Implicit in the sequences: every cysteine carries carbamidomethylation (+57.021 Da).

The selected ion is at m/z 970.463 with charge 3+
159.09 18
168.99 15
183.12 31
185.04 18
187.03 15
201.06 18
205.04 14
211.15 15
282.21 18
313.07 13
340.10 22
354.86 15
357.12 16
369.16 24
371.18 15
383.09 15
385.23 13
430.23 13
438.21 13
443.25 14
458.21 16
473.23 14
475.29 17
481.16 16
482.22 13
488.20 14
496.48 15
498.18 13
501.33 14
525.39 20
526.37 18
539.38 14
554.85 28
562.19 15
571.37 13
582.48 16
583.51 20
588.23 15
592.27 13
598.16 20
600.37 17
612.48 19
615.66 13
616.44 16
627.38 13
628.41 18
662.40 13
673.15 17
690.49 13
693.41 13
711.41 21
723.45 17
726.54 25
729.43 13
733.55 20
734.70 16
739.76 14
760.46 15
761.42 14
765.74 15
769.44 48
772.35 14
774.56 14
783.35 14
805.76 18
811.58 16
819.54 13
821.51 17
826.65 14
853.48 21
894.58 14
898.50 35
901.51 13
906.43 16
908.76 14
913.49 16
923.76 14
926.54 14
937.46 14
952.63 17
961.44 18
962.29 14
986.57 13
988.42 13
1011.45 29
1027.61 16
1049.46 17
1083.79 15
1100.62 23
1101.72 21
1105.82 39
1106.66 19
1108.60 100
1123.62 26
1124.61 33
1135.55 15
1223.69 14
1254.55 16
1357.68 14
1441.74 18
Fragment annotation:
159.09  imm W
185.04  y1
205.04  b2
369.16  y3
385.23  y6^2
554.85  y9^2
769.44  y6
898.50  y7
901.51  b14^2
1011.45  y8
1108.60  y9
1441.74  y11
Interpretation: FGEENIEVYHSYFWPLEWTIPSR[+10.0083]
Probability correct: 99%
PTMs: a heavy SILAC label on R23
Molecular formula: C133[13C]6H187N27[15N]4O38
Theoretical neutral mass: 2908.3736 Da
Matched intensity: 20%
Bonds covered: 8 of 22
Protein match: Thioredoxin reductase 1, cytoplasmic (TXNRD1, Q16881)
Position in protein: 544-566
Species: Homo sapiens

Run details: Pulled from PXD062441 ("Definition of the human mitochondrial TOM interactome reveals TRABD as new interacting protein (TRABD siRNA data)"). The sample derives from Homo sapiens. Sample details: strain: HEK293 Flp-In T-REx; material: whole cell lysate; medium: SILAC DMEM high glucose with 10% dialyzed FBS; time: 72 h after siRNA transfection; silac mix: TRABD siRNA versus non-targeting siRNA. The protein sample was treated with trypsin for digestion. Acquired on Orbitrap Ascend with HCD. Fragment masses are of low resolution, good to about 0.5 m/z.